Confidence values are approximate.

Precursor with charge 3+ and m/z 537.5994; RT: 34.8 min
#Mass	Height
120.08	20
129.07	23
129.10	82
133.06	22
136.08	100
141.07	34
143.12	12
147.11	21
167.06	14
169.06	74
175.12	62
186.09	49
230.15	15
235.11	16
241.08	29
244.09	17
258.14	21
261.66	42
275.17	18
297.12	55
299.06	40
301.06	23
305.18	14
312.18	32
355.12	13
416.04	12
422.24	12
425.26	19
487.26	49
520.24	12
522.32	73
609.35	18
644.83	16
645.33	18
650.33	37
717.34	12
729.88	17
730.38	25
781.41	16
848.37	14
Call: KQTETEMLYGSAPR
How sure: probable, 90%
Runners-up: none found
Mods: none
Formula: C68H111N19O24S
Mass error: -0.4 ppm
Backbone bonds with an ion: 4 of 13
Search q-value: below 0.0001
Organism: Homo sapiens
Neutral mass: 1609.776 Da
Residues whose order the peaks leave open: K1-E6, Y9-P13
Fragment annotation:
120.08: b2-H2O^2+
136.08: Y immonium
175.12: y1
650.33: y6
717.34: b6
848.37: b7

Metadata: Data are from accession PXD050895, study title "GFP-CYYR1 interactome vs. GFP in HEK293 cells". The sample originates from Homo sapiens. Experimental condition: strain: HEK293; material: cell lysate; extract: GFP-Trap affinity pull-down. Enzyme used for proteolysis: trypsin. Measured on Q Exactive HF-X (HCD).